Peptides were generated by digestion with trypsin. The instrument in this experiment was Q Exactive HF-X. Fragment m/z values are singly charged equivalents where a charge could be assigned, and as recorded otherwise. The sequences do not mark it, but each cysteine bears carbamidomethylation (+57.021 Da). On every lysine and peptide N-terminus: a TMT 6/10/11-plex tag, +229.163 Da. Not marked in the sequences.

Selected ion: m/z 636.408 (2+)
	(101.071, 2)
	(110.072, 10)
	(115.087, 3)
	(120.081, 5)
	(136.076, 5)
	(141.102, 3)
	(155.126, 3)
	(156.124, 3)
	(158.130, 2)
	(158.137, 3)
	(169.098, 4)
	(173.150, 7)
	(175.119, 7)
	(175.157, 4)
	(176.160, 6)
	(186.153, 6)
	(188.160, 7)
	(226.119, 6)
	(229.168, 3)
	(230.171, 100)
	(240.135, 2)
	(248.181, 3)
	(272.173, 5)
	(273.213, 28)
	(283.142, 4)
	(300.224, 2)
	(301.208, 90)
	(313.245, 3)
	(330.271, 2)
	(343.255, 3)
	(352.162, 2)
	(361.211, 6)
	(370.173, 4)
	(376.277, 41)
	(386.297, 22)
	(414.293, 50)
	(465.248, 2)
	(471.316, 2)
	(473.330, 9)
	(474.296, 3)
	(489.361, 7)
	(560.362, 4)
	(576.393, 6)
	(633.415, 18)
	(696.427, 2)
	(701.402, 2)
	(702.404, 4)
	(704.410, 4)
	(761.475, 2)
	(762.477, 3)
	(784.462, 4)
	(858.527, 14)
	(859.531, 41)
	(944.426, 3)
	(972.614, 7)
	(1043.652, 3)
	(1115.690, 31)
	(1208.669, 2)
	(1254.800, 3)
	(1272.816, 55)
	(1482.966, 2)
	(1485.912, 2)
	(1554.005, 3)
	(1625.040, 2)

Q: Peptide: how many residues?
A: The peptide has 8 residues.

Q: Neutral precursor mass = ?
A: From (m/z − 1.00728) × 2 we get 1270.801 Da.

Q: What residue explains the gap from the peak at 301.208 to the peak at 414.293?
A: With a residue mass of 113.084, leucine or isoleucine (L/I) matches the gap of 113.085.

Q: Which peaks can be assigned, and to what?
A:
- y1 +K, 376.277
- y2 +I, 489.361
- y3 +S, 576.393
- y4 +G, 633.415
- y5 +Q, 761.475
- y6 +P, 858.527
- b1 +A, 301.208
- b2 +L, 414.293
- b5 +PQG, 696.427
- a1, 273.213
- a2, 386.297
- internal PQG, 283.142
- internal PQGS, 370.173
- immonium Q, 101.071
- cleaved tag, 230.171

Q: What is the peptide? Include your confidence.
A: ALPQGSIK [99%]

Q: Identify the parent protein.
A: Unconventional myosin-XIX (MYO19, Q96H55), residues 916 to 923.